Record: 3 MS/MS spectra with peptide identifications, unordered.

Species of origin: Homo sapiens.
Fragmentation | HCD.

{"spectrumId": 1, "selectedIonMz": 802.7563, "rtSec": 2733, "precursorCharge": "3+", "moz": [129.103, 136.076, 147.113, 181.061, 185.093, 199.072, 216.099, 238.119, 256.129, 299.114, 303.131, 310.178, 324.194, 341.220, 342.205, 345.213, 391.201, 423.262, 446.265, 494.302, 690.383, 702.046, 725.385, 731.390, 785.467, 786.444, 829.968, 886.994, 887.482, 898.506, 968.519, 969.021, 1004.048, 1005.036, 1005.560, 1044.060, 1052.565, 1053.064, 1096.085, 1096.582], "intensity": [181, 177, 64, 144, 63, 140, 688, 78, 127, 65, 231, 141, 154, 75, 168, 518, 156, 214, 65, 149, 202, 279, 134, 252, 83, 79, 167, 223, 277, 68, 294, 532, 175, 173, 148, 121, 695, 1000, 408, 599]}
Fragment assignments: 129.103 is y1-H2O, 136.076 is Y immonium, 147.113 is y1, 185.093 is int SP, 199.072 is b2-NH3, 216.099 is b2, 238.119 is int SPA-H2O, 256.129 is int SPA, 303.131 is b3, 345.213 is y3, 446.265 is y4, 702.046 is y19+++, 786.444 is y14++, 829.968 is y15++, 886.994 is y16++, 898.506 is y9, 968.519 is y17++, 969.021 is y17++ M+1, 1004.048 is y18++, 1044.060 is y19-NH3++, 1052.565 is y19++, 1053.064 is y19++ M+1, 1096.085 is y20++, 1096.582 is y20++ M+1
Peptide: SQSPAYNSQYLLRPAANVTPTK - 99%
Theoretical neutral mass: 2405.2339 Da
Order not fixed by the main ion series: S1-Q2, Q9-R13, P14-V18, P20-T21

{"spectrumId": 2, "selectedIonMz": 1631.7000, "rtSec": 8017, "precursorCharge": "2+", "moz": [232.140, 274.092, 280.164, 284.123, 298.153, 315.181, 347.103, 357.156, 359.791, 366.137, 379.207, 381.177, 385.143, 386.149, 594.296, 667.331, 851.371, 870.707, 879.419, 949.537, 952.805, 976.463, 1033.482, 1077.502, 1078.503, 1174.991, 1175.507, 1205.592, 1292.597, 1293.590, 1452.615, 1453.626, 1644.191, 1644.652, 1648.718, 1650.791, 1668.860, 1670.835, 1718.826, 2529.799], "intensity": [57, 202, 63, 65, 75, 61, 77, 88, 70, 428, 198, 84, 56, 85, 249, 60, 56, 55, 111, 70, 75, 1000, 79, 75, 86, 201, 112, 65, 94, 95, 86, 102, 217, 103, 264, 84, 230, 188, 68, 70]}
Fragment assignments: 232.140 is y2, 284.123 is int ADP, 347.103 is int DC[Carbamidomethyl]A, 357.156 is int C[Carbamidomethyl]PV, 379.207 is y3, 381.177 is int PPGE, 594.296 is y5, 976.463 is y10, 1077.502 is y11, 1078.503 is y11 M+1, 1174.991 is y22++, 1292.597 is y13, 1293.590 is y13 M+1, 1452.615 is y14, 1453.626 is y14 M+1
Peptide: [Acetyl]-LDC[Carbamidomethyl]ADPVTPPGEC[Carbamidomethyl]C[Carbamidomethyl]PVC[Carbamidomethyl]SQTPGGGNTNFGR - 90%
Theoretical neutral mass: 3261.3584 Da
Organism: Homo sapiens
Order not fixed by the main ion series: L1-T8, P9-V16, S18-Q19, P21-N25, T26-N27, G29-R30

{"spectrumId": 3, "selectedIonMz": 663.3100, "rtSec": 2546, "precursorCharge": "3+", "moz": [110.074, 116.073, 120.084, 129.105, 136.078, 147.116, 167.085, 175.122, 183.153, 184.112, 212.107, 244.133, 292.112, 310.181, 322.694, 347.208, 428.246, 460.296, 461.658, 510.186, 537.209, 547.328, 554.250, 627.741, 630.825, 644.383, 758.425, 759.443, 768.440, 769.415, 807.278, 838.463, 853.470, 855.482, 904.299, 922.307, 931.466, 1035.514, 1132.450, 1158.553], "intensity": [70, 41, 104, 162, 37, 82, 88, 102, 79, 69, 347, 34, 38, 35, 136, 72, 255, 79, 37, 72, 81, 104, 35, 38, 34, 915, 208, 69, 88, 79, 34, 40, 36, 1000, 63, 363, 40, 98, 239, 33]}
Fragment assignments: 175.122 is y1, 184.112 is int PN-CO, 212.107 is int PN, 322.694 is y6++, 347.208 is y3, 428.246 is y8++, 460.296 is y4, 547.328 is y5, 644.383 is y6, 758.425 is y7, 838.463 is y8-NH3, 855.482 is y8
Peptide: KEC[Carbamidomethyl]TEC[Carbamidomethyl]DPLPNPSLTAR - 90%
Theoretical neutral mass: 1986.9139 Da
Organism: Homo sapiens
Order not fixed by the main ion series: K1-L9, T15-A16